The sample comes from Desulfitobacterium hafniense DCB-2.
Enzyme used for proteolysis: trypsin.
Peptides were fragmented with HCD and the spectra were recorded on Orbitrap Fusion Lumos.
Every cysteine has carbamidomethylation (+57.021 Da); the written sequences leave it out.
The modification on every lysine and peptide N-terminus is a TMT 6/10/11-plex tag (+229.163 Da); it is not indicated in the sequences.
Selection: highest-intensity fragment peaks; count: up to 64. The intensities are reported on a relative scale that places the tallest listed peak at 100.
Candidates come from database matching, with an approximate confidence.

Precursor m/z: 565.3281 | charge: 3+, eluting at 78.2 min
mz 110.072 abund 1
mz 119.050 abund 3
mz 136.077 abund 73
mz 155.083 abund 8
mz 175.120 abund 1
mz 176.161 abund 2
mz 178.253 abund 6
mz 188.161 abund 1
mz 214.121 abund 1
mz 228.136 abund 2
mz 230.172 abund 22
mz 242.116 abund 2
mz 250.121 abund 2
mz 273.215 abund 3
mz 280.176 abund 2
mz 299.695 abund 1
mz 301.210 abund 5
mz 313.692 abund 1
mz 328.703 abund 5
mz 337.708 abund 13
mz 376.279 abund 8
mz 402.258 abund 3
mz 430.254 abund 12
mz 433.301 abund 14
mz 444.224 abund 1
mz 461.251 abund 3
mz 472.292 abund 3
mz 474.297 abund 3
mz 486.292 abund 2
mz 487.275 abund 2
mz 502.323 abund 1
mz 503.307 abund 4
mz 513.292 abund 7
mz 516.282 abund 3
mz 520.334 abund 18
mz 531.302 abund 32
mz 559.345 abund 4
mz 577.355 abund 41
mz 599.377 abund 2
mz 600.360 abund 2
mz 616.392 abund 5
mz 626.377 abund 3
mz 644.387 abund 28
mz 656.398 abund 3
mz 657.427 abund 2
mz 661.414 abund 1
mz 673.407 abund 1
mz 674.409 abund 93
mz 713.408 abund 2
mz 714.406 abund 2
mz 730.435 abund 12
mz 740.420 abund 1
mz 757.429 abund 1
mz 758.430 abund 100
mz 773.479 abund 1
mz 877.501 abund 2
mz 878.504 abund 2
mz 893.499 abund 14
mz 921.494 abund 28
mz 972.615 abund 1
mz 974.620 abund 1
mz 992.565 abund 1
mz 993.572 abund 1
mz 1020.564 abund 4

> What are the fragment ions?
758.430 b5; 674.409 y5; 136.077 imm(Y); 577.355 y4; 531.302 b3; 921.494 b6; 644.387 b4; 230.172 tag ion; 520.334 y3; 893.499 a6; 433.301 y2; 337.708 y5++; 730.435 a5; 430.254 b2; 155.083 internal-PG; 376.279 y1; 513.292 b3-H2O; 301.210 b1; 328.703 y5-H2O++; 616.392 a4; 1020.564 b7; 503.307 a3; 559.345 y4-H2O; 626.377 b4-H2O; 656.398 y5-H2O; 273.215 a1; 402.258 a2; 242.116 internal-PGS; 280.176 y4-H2O++; 228.136 internal-LN; 993.572 a7 isotope; 773.479 y6; 992.565 a7; 502.323 y3-H2O; 740.420 b5-H2O

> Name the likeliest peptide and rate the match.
{"AETLNYVPGSGK": "99%"}

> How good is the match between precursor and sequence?
The theoretical value, m/z 565.3224, yields a relative error of +10.2 ppm.

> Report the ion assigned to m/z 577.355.
At m/z 577.355: y4, corresponding to the last 4 residues (GSGK), charge 1+.